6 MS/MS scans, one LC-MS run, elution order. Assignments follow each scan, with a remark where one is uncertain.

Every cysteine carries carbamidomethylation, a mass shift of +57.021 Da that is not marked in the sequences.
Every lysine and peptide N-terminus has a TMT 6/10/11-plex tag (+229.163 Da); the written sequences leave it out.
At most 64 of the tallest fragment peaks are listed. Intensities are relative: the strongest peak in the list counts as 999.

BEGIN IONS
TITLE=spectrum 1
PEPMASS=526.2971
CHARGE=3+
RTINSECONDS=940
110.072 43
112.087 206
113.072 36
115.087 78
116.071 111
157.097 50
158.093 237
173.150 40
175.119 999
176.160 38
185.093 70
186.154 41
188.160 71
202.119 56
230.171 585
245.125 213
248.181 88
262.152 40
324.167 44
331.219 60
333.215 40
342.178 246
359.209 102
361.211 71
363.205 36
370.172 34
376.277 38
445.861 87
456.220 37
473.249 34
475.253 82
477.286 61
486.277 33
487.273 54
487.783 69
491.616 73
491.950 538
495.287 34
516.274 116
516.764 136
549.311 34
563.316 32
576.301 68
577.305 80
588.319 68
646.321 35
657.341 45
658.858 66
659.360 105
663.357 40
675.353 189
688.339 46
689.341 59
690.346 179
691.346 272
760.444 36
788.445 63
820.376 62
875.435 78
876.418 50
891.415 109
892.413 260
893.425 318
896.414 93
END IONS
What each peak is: none
Peptide candidates: none found

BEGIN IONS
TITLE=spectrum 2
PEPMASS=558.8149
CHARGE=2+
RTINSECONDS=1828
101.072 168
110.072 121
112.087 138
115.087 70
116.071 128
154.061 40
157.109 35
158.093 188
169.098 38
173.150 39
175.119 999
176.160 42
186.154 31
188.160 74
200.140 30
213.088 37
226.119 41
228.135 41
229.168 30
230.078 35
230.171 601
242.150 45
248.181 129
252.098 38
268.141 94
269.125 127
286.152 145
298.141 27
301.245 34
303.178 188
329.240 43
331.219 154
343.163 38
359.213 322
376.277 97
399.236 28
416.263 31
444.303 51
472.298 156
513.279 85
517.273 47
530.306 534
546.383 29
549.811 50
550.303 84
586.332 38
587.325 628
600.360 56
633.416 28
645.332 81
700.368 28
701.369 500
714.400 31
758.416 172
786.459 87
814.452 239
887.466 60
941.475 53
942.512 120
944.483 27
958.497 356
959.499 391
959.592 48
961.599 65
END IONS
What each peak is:
101.072 → imm Q
112.087 → imm R-17
157.109 → y1-18
158.093 → y1-17
175.119 → y1
200.140 → internal NL-28
228.135 → internal NL
230.078 → internal DN
230.171 → cleaved tag
242.150 → internal LQ
286.152 → y2-17
303.178 → y2
331.219 → a1
343.163 → internal IDN
359.213 → b1
399.236 → y3-17
416.263 → y3
444.303 → a2
472.298 → b2
513.279 → y4-17
530.306 → y4
549.811 → precursor-18(2+)
550.303 → precursor-17(2+)
587.325 → b3
645.332 → y5
701.369 → b4
758.416 → y6
786.459 → a5
814.452 → b5
942.512 → b6
Peptide candidates: {"EIDNLQR": "strong"}
PTMs: only the fixed ones
Theoretical neutral mass: 1115.6138 Da
Source protein: Sarcolemma associated protein b (slmapb, I3KL58)
Order taken from the database: none

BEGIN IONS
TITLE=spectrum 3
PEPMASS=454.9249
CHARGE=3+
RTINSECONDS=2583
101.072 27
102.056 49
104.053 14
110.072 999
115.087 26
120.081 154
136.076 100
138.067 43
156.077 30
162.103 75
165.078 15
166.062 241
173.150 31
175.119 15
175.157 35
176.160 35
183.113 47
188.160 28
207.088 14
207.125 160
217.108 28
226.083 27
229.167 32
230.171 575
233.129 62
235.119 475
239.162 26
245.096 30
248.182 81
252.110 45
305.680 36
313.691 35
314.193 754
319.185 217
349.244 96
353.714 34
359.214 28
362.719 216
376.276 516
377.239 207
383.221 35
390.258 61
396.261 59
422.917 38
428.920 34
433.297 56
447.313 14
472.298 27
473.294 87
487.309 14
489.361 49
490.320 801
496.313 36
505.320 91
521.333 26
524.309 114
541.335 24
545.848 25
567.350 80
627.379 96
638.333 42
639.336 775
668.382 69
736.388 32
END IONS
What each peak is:
110.072 → imm H
120.081 → imm F
207.125 → internal PH-28
230.171 → cleaved tag
235.119 → internal PH
252.110 → internal HN
305.680 → y3-17(2+)
314.193 → y3(2+)
349.244 → a1
362.719 → y4(2+)
376.276 → y1
377.239 → b1
473.294 → y2-17
490.320 → y2
496.313 → a2
524.309 → b2
627.379 → y3
639.336 → b3
736.388 → b4
Peptide candidates: {"FFDPHNK": "strong"}
PTMs: only the fixed ones
Theoretical neutral mass: 1361.7498 Da
Source protein: F-actin-capping protein subunit alpha (capza1a, A0A669BUY7)
Order taken from the database: none

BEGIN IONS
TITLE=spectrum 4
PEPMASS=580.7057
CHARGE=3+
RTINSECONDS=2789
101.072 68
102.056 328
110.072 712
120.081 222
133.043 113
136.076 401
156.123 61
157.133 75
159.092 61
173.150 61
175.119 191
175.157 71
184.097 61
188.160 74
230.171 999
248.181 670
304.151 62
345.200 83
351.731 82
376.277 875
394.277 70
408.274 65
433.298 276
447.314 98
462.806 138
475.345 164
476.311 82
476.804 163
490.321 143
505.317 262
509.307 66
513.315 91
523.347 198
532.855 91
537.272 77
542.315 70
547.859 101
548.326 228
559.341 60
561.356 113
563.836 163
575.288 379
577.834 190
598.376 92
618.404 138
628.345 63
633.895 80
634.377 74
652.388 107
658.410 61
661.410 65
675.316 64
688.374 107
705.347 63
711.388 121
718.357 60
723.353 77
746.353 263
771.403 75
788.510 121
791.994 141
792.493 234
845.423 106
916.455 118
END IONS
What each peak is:
102.056 → imm E
110.072 → imm H
230.171 → cleaved tag
345.200 → b1
351.731 → b2(2+)
376.277 → y1
408.274 → b3(2+)
476.804 → b4(2+)
505.317 → y2
618.404 → y3
788.510 → y5
Peptide candidates: {"DKLHGILEK": "strong"}
PTMs: only the fixed ones
Theoretical neutral mass: 1739.0914 Da
Source protein: Heat shock protein 4a (HSPA4, A0A669F2R6)
Order taken from the database: G5-I6

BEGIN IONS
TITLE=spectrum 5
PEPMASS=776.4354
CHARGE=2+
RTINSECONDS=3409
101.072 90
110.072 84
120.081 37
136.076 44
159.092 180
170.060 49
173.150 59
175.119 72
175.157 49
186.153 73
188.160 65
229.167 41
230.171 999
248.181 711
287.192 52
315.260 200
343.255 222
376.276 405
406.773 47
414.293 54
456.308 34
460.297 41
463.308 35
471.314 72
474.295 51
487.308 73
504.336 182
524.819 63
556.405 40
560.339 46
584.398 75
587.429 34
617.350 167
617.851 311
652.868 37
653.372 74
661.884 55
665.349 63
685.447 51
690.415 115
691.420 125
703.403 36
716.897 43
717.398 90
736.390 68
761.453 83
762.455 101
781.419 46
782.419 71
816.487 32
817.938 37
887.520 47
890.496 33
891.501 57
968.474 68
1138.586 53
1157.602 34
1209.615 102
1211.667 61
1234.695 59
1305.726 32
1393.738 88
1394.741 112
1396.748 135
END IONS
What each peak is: none
Peptide candidates: none found

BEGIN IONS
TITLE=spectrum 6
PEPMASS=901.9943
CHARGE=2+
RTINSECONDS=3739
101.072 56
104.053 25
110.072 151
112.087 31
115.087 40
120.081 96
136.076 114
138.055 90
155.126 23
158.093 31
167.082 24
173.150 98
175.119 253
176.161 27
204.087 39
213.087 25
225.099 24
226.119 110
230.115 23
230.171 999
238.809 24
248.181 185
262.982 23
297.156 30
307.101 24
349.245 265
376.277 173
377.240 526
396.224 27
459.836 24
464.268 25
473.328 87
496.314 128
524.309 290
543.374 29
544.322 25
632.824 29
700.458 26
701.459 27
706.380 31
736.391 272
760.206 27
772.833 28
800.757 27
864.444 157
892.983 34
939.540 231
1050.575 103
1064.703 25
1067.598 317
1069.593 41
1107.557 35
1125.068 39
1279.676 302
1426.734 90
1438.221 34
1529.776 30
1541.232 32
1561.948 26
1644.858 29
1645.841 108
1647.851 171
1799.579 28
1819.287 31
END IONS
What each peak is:
101.072 → imm Q
112.087 → imm R-17
120.081 → imm F
158.093 → y1-17
175.119 → y1
213.087 → internal PD
226.119 → internal QP
230.171 → cleaved tag
297.156 → internal PQA
349.245 → a1
377.240 → b1
396.224 → internal PQAV
496.314 → a2
524.309 → b2
544.322 → y4
736.391 → b4
864.444 → b5
892.983 → precursor-18(2+)
939.540 → y8
1050.575 → y9-17
1067.598 → y9
1279.676 → y11
Peptide candidates: {"FFPDQPQAVQQIR": "strong"}
PTMs: only the fixed ones
Theoretical neutral mass: 1801.9678 Da
Order taken from the database: P3-D4, P6-V9, Q10-I12

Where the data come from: The biological source of the sample is Oreochromis niloticus niloticus. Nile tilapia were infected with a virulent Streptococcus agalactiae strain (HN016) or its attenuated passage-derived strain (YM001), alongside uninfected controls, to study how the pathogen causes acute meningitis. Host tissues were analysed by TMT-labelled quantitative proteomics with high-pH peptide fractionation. Sample conditions: fraction: 5. Cleavage enzyme: trypsin. Spectra were recorded on Q Exactive using HCD fragmentation.